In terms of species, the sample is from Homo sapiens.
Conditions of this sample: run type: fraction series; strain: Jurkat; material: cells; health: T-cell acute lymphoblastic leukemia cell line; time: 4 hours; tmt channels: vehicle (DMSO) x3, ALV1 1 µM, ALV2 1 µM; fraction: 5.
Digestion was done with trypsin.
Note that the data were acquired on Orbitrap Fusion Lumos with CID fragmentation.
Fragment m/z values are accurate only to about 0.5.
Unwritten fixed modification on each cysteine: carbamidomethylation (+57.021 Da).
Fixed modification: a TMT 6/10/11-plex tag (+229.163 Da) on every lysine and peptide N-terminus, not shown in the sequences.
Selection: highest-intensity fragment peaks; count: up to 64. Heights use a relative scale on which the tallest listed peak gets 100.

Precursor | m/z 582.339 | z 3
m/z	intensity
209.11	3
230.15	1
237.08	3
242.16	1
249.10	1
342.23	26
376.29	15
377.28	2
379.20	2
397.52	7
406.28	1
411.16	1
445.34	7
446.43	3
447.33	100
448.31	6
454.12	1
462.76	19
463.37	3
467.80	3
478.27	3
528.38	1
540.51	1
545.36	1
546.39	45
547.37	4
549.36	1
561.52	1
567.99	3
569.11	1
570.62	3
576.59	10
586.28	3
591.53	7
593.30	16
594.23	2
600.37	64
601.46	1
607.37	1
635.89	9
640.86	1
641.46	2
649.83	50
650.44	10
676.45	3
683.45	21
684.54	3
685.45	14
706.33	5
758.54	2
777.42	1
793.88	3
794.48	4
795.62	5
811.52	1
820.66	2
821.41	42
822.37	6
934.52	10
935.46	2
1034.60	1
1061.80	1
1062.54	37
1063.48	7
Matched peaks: y1 +K 376.29, y2 +A 447.33, y3 +V 546.39, y4 +H 683.45, y4^2 342.23, y5 +Q 811.52, y6^2 +L 462.76, b1 +F 377.28, b2 +T 478.27, b3 +D 593.30, b4 +L 706.33, b5 +D 821.41, b6 +L 934.52, b6^2 467.80, b7 +Q 1062.54, b8^2 +H 600.37, b9^2 +V 649.83, y5-NH3 794.48, y8-H2O^2 567.99, precursor-H2O^3 576.59, y2+i 448.31, y3+i 547.37, b3+i 594.23, y4+i 684.54, b5+i 822.37, b6+i 935.46, b7+i 1063.48
ID: FTDLDLQHVAK
Certainty: confident
Could also be: nothing close
Formula: C74[13C]8H131N17[15N]2O22
Intensity explained: 82%
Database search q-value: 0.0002
Source protein: Peroxisomal ATPase PEX1 (PEX1, O43933)
Protein's organism: Homo sapiens
Order not fixed by the main ion series: none